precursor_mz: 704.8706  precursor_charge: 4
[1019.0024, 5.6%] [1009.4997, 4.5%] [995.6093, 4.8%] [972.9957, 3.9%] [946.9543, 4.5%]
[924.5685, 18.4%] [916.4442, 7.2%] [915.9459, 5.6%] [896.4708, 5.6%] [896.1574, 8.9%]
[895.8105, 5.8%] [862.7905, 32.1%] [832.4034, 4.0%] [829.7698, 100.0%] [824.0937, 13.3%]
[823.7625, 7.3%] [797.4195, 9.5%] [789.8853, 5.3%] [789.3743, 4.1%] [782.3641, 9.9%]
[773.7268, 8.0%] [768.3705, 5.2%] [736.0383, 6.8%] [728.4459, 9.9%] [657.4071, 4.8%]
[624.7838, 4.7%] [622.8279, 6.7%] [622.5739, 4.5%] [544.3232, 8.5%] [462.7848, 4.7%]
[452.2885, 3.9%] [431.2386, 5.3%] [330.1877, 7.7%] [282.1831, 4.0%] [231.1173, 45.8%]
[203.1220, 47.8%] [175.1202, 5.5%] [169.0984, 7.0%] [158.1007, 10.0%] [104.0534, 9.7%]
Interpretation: MVVPALAVSGDGLSGANPFAPVAIINAAR plus a calcium ion in place of two protons (+37.947 Da), site not determined 0.40
Measured neutral mass: 2815.453 Da
Fragment assignments:
a2 203.1220
b2 231.1173
y9 924.5685
y7 728.4459
M immonium 104.0534
y5 544.3232
b3 330.1877
y26^4+i 622.8279
y1 175.1202
y4 431.2386
y6 657.4071
y10 995.6093
y9^2 462.7848
y21-H2O^2 1009.4997
y26^4 622.5739
int PAL 282.1831
int PALAV 452.2885

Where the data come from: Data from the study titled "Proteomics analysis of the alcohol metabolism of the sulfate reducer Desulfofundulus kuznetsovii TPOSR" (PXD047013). Material from Desulfofundulus sp. TPOSR was analysed. The sample: strain: TPOSR (DSM 110707); genome: GCF_011393055.1; material: cells; treatment: lactate (20 mM) as electron donor; time: mid-exponential phase. Peptides were produced with trypsin as the protease. Data were collected with HCD fragmentation on Orbitrap Exploris 480.